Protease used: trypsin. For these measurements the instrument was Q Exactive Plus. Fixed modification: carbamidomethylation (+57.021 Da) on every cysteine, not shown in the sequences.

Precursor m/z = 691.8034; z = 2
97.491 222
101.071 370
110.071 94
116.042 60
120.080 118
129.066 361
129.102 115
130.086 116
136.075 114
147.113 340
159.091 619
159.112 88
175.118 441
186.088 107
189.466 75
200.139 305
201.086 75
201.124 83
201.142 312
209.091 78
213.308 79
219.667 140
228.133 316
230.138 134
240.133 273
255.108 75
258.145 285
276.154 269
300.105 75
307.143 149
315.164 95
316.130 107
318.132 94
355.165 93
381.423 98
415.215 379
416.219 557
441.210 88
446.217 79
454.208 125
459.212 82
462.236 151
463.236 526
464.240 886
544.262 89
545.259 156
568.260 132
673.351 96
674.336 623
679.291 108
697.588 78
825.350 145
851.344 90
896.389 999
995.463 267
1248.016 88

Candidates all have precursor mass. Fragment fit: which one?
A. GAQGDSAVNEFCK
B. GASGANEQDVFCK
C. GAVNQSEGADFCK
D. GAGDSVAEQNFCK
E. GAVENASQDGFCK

D fits best. b and y ions matched: 4 for A, 4 for B, 5 for C, 9 for D and 5 for E.

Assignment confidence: 99%
Peak labels:
a2 101.071
immonium F 120.080
b2 129.066
y1-H2O 129.102
y1-NH3 130.086
y1 147.113
b3 186.088
internal SVA-H2O 240.133
internal SVA 258.145
y2 307.143
y3 454.208
y4 568.260
y5-NH3 679.291
y6 825.350
y7 896.389
y8 995.463